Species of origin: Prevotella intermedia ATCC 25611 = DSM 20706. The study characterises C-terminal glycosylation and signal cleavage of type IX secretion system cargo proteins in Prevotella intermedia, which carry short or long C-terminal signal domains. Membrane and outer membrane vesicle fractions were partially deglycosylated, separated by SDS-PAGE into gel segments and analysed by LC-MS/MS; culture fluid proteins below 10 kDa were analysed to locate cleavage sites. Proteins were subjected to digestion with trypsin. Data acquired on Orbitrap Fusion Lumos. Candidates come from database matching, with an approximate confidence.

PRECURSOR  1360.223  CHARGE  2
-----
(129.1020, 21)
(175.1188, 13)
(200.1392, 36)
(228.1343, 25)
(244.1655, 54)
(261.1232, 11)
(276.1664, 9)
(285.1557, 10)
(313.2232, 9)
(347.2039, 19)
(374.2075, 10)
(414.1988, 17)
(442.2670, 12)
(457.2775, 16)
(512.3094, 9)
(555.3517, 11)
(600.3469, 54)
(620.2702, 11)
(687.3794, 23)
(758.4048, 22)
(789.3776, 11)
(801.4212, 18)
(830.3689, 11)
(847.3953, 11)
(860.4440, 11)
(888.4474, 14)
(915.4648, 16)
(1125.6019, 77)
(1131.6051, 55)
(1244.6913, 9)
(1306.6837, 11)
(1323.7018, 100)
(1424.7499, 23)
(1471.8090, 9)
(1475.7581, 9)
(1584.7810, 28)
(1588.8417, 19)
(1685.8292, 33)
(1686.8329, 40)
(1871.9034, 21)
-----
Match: AKIELSSTTSTEINLPYITAEGGVPK (confidence 0.90)
Mods: none; Calculated monoisotopic mass: 2718.4327 Da; Matched intensity: 32%; Backbone bonds with an ion: 10 of 25; Taxon: Prevotella intermedia; Order taken from the database: A1-K2, S6-E12, I13-N14, P16-I18, T19-E21, G22-V24, P25-K26
Assigned peaks: 244.1655 y2; 457.2775 y5; 758.4048 y8; 1131.6051 y11; 1244.6913 y12; 1471.8090 y14; 200.1392 b2; 313.2232 b3; 442.2670 b4; 555.3517 b5; 1475.7581 b14; 1588.8417 b15; 129.1020 y1-H2O; 374.2075 internal-LPY